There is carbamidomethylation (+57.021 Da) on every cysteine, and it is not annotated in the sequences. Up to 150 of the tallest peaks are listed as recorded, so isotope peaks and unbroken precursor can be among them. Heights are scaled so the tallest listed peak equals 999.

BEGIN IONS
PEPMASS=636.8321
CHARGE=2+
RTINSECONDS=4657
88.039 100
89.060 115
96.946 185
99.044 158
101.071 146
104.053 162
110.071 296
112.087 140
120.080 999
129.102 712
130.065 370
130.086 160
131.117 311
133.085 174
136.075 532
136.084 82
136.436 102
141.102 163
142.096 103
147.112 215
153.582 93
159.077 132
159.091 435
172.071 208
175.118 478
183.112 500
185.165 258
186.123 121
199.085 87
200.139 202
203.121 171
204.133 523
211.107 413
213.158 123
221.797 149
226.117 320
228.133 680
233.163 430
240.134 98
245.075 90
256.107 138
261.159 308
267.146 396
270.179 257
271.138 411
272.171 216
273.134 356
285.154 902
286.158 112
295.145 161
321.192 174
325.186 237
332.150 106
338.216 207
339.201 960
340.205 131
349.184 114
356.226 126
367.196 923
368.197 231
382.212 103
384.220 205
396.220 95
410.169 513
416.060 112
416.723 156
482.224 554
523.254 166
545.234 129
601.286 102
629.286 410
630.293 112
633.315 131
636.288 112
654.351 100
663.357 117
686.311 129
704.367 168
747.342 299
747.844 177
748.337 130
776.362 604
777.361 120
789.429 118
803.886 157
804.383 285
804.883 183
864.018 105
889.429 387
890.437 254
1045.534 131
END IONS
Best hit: LNGVIFFDYGK
Confidence in the match: 0.99
Alternative assignments: n/a
Modifications: none | Error: -4.2 ppm | Protein match: Outer membrane protein assembly factor BamA (NITMOv2_3540, A0A0K2GH52) | Stretches of unproven order: L1-N2
Peak annotations: y1 +K (147.112), y2 +G (204.133), y3 +Y (367.196), y4 +D (482.224), y5 +F (629.286), y6 +F (776.362), y7 +I (889.429), y9 +GV (1045.534), b2 +LN (228.133), b3 +G (285.154), b4 +V (384.220), y1-H2O (129.102), y1-NH3 (130.086), y2-H2O (186.123), y3-H2O (349.184), b2-NH3 (211.107), b3-H2O (267.146), a2 (200.139), a4 (356.226), int. GVI (270.179), int. NGV (271.138), int. FFD (410.169), int. IFFD (523.254), imm D (88.039), imm F (120.080), imm Y (136.075), b3 isotope (286.158), y3 isotope (368.197), y5 isotope (630.293), y6 isotope (777.361), y7 isotope (890.437)

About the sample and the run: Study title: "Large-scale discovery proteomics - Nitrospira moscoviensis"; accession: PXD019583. This sample is of Nitrospira moscoviensis origin. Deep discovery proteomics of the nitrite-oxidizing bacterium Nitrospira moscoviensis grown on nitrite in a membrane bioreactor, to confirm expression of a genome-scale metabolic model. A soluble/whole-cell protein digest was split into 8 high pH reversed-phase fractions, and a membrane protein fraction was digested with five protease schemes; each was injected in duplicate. Sample details: run type: fraction series; strain: M-1; genome: NZ_CP011801.1; material: cells; medium: NOB mineral salts medium with nitrite; setting: membrane bioreactor, steady state; extract: soluble protein fraction, high pH reversed-phase fractionated; fraction: high pH fraction 8. The digesting enzyme was trypsin. The instrument used was Q Exactive.